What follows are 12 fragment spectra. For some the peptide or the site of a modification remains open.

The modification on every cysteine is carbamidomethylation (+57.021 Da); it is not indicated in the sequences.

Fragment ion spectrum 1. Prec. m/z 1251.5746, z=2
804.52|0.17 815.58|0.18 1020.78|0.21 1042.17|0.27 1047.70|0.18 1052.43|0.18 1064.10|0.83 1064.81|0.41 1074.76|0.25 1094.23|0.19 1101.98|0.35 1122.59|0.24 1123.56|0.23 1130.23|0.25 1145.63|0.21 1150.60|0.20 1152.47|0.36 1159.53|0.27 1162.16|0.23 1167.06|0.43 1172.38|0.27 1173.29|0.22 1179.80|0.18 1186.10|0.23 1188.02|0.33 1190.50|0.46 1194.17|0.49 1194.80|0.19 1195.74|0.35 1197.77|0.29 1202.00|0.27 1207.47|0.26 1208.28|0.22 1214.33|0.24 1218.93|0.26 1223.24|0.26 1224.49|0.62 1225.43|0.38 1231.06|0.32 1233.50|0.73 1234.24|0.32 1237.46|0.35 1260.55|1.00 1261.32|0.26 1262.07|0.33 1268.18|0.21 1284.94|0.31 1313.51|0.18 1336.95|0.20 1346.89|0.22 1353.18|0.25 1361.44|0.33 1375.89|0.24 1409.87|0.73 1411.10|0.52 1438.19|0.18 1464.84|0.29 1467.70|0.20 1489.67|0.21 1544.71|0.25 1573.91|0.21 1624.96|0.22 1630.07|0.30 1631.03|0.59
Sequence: none found

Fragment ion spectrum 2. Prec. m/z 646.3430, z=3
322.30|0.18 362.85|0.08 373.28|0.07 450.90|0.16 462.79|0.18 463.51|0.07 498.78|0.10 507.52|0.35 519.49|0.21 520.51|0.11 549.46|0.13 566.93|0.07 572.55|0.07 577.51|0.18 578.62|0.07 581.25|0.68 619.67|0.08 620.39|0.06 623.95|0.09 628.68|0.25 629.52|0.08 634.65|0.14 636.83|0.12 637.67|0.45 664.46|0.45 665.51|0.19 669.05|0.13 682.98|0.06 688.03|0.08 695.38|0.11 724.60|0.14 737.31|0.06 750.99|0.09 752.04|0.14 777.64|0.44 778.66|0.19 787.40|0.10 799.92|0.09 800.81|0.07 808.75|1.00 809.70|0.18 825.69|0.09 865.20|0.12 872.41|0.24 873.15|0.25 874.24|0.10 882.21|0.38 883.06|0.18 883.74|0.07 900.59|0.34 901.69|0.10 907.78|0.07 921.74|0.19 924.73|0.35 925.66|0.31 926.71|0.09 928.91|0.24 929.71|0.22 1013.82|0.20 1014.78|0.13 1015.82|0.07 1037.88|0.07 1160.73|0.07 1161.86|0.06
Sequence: unassigned

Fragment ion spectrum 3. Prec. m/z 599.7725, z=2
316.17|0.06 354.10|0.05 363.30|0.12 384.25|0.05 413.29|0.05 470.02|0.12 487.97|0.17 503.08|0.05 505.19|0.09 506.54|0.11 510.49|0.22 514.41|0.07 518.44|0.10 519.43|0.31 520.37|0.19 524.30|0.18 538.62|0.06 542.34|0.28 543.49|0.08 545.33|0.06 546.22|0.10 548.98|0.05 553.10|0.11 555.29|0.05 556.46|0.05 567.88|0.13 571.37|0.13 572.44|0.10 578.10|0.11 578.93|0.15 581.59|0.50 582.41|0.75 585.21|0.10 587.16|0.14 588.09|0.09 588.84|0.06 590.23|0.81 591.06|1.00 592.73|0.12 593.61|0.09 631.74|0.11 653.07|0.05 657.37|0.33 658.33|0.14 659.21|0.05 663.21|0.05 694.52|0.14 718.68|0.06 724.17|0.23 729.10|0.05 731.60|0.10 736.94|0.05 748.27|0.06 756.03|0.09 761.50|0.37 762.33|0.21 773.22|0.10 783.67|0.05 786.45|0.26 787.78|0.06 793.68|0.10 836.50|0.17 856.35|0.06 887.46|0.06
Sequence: [-17.0265]-QLSTEFM[+15.9949]STR
Est. probability: 0.35
Could also be: something unlisted, 0.65
Annotated peaks:
363.30 y3
657.37 y5
786.45 y6
887.46 y7
487.97 y8(2+)
413.29 b4
542.34 b5
836.50 b7
524.30 b5-18
591.06 p-18(2+)
543.49 b5 isotope
658.33 y5 isotope

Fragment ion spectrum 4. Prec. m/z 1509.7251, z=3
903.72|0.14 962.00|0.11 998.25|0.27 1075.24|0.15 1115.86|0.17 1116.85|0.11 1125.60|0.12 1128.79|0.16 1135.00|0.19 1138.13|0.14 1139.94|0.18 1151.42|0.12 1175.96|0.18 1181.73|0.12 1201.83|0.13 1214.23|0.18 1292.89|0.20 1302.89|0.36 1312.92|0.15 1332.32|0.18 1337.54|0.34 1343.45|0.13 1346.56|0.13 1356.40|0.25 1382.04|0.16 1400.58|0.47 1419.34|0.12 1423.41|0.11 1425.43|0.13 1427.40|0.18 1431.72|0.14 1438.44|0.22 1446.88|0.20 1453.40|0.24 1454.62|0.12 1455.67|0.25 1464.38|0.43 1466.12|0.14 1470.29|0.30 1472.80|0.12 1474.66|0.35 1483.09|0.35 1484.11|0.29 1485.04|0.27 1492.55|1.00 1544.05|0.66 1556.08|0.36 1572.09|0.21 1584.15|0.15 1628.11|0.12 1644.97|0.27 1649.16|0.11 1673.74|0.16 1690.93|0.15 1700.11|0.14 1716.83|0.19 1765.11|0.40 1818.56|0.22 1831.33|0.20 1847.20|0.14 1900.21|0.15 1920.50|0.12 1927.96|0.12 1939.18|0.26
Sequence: unassigned

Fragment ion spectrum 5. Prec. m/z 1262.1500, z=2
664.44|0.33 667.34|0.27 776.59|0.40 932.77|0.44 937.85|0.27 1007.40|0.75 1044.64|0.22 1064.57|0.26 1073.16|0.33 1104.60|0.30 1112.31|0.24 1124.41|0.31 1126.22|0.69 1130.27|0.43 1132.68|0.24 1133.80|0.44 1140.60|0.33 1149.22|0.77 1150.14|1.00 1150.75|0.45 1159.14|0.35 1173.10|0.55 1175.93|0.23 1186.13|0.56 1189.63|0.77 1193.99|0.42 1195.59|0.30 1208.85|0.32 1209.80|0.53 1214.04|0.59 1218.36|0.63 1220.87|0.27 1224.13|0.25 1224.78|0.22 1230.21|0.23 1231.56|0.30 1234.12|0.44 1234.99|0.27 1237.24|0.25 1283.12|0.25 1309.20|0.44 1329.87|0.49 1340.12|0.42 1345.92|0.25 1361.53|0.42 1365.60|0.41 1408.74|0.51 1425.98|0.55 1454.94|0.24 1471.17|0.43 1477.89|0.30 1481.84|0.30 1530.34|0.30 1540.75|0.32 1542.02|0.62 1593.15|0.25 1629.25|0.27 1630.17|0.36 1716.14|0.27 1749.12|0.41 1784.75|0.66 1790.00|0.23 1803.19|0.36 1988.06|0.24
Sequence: LLPIVDASSSDSGSFDGVLEFLVR
Est. probability: 0.75
Could also be: something unlisted, 0.25
Annotated peaks:
776.59 y6
932.77 y8
1425.98 y13
1540.75 y14
1988.06 y19
1149.22 y22(2+)
1329.87 b14
1224.78 b13-18

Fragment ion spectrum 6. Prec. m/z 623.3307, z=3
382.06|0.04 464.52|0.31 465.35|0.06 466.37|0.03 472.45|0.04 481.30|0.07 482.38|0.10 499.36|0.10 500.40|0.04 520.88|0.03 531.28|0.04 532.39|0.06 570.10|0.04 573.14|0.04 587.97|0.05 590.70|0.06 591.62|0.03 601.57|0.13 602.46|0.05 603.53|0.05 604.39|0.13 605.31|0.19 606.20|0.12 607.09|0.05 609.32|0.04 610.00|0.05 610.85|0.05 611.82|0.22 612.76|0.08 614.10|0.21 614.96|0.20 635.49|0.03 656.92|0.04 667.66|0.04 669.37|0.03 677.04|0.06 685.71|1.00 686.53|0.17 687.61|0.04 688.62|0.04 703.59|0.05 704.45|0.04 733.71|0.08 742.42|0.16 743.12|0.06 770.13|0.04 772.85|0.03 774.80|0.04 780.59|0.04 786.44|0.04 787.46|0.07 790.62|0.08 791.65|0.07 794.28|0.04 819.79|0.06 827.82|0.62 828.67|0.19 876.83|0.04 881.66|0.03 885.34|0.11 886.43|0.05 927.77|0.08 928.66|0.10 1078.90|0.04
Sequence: VDGNLPKPEQSVDQLTK
Est. probability: 0.85
Could also be: something unlisted, 0.15
Modified residues: none | Order taken from the database: G3-L5, P6-S11, D13-K17
Annotated peaks:
604.39 y5
703.59 y6
685.71 y12(2+)
827.82 y15(2+)
885.34 y16(2+)
499.36 b5
481.30 b5-18
482.38 b5-17
500.40 b5 isotope

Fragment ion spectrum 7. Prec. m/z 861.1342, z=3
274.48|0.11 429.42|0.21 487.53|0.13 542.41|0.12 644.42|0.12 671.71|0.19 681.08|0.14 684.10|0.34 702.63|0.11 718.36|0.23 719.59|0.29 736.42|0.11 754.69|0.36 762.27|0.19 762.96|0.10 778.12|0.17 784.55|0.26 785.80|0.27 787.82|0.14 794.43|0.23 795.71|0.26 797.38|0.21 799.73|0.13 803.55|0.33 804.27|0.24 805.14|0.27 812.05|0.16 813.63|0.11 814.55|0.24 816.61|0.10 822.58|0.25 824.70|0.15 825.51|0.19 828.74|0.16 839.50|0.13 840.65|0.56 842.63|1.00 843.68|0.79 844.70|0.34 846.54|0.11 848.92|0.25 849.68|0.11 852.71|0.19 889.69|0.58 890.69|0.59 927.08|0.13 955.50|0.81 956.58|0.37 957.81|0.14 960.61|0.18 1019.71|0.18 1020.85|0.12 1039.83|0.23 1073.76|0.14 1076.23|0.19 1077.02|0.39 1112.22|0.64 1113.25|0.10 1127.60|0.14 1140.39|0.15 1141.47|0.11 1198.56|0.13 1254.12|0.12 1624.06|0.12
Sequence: no reliable match

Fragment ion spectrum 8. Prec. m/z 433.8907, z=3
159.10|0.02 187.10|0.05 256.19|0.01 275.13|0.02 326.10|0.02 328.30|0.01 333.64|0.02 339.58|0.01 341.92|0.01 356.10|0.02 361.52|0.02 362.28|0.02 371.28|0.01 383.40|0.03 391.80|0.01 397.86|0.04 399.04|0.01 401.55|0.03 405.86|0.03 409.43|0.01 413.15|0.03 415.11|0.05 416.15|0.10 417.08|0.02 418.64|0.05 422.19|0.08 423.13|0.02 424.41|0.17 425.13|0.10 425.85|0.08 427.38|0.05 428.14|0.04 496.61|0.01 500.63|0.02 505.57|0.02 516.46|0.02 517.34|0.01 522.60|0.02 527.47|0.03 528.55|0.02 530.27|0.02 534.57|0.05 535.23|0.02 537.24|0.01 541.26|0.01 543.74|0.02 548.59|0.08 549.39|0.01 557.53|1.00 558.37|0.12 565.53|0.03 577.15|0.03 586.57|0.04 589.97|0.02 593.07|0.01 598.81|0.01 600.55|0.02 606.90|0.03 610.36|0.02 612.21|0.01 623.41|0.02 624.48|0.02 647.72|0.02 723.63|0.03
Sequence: unassigned

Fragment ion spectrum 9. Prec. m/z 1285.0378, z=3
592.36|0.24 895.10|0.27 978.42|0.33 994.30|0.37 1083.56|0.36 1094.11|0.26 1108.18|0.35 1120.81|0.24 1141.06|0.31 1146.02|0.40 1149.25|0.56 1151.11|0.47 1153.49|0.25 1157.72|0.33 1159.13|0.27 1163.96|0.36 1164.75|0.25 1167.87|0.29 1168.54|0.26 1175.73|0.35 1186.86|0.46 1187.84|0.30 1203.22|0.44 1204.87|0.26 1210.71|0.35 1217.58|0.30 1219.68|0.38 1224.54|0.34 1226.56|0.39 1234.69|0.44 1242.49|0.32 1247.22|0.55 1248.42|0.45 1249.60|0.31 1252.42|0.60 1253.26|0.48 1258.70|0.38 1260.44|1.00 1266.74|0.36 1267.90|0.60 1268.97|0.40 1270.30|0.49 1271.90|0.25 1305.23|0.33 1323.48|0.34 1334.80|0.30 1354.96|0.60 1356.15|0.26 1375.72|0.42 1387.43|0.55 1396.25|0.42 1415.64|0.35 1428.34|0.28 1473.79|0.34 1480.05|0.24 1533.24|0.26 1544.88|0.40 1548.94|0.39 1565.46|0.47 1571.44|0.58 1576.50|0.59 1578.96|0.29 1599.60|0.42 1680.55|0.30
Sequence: unidentified

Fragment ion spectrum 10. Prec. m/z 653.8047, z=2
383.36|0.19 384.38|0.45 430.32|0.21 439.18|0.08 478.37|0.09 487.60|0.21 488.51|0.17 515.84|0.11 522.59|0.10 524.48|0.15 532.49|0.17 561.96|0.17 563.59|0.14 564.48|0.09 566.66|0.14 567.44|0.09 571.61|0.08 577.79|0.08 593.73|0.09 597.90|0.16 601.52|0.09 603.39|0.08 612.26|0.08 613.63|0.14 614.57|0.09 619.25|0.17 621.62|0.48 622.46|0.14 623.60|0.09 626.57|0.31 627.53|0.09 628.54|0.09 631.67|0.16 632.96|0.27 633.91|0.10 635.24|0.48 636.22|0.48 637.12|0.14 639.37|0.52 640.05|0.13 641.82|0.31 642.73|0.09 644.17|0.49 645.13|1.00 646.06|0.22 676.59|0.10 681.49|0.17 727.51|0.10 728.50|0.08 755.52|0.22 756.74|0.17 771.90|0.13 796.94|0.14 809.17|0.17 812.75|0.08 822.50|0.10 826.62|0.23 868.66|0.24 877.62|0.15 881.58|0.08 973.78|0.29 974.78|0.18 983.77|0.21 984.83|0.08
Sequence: CYDIEPVPGEK
Est. probability: 0.40
Could also be: something unlisted, 0.60
Annotated peaks:
430.32 y4
626.57 y6
755.52 y7
868.66 y8
983.77 y9
439.18 b3
681.49 b5
877.62 b7
524.48 a4
645.13 p-18(2+)
627.53 y6 isotope
984.83 y9 isotope

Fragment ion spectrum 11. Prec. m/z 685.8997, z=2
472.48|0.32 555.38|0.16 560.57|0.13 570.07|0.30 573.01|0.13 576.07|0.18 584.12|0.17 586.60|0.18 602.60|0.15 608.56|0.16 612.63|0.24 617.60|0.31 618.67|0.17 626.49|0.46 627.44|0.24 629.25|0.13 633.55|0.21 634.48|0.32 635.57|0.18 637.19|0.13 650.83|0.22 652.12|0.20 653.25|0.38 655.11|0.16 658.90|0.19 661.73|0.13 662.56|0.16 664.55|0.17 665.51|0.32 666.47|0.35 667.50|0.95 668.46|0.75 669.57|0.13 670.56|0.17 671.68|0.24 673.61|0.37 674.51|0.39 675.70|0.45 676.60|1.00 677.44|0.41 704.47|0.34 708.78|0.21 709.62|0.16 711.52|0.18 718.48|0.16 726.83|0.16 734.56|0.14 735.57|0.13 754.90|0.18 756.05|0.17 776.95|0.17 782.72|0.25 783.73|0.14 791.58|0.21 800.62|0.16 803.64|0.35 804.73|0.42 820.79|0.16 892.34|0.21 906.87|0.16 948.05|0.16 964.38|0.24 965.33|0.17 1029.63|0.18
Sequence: none found

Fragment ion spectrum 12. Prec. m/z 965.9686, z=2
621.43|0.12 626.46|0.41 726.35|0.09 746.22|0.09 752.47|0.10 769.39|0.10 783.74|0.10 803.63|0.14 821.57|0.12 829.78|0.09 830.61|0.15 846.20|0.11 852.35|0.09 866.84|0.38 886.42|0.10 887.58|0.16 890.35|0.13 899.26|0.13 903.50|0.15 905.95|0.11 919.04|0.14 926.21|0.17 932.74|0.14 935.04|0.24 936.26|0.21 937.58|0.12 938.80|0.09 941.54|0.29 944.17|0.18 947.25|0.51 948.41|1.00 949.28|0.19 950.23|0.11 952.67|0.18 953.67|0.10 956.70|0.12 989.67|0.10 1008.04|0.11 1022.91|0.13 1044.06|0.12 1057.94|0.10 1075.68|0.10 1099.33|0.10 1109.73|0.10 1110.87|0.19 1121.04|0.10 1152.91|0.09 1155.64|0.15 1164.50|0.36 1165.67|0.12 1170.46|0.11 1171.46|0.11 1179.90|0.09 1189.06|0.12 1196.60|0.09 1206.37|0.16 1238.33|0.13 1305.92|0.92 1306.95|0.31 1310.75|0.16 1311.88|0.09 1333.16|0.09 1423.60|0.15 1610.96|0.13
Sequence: [+42.0106]-GELANVPVEDLMGELM[+15.9949]R
Est. probability: 0.80
Could also be: something unlisted, 0.20
Annotated peaks:
621.43 y5
752.47 y6
1109.73 y9
1305.92 y11
626.46 b6
1179.90 b11
1310.75 b12
1306.95 y11 isotope
1311.88 b12 isotope

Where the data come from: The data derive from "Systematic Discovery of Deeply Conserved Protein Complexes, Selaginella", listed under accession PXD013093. Material from Selaginella moellendorffii was analysed. The proteins were cleaved with trypsin. What were the spectra measured on? Orbitrap Fusion Lumos. Fragment m/z values are accurate only to about 0.5.